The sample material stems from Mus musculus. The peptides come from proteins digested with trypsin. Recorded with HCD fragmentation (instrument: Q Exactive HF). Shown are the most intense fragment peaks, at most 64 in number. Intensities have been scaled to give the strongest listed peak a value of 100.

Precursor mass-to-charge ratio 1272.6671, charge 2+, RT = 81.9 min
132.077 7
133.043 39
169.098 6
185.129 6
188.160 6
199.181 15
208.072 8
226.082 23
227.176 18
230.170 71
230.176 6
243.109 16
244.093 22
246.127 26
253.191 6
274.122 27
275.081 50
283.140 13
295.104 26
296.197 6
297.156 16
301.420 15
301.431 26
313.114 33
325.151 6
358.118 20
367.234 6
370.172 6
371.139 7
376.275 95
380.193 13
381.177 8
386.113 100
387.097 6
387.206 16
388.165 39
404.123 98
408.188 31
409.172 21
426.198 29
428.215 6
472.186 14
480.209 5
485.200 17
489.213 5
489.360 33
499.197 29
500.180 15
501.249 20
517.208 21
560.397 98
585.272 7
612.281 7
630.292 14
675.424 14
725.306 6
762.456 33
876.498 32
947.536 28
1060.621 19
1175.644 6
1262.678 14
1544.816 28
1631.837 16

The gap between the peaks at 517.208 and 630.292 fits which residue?
Measured gap 113.084 versus residue mass 113.084: a match to leucine or isoleucine (L/I).

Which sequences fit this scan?
ENC[Carbamidomethyl]LILAVSPANSDLANSDALK[TMT6plex]
How sure: 99%

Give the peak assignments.
Imm-C(cam) (133.043), internal PA (169.098), internal LA (185.129), internal LI-CO (199.181), b2-H2O (226.082), internal LI (227.176), intact tag (230.170), b2 (244.093), internal C[Carbamidomethyl]L-CO (246.127), internal C[Carbamidomethyl]L (274.122), internal NC[Carbamidomethyl] (275.081), internal PAN (283.140), internal SPAN (370.172), y1 (376.275), b3-H2O (386.113), b3-NH3 (387.097), internal C[Carbamidomethyl]LI (387.206), internal NC[Carbamidomethyl]L (388.165), b3 (404.123), internal PANSD (485.200), a4 (489.213), y2 (489.360), b4-H2O (499.197), b4-NH3 (500.180), internal NC[Carbamidomethyl]LI (501.249), b4 (517.208), y3 (560.397), b5-H2O (612.281), b5 (630.292), y4 (675.424), y5 (762.456), y6 (876.498), y7 (947.536), y8 (1060.621), y9 (1175.644), y10 (1262.678), y13 (1544.816), y14 (1631.837)

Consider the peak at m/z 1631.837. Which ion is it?
The m/z 1631.837 peak is y14, meaning the last 14 residues (SPANSDLANSDALK), charge 1+.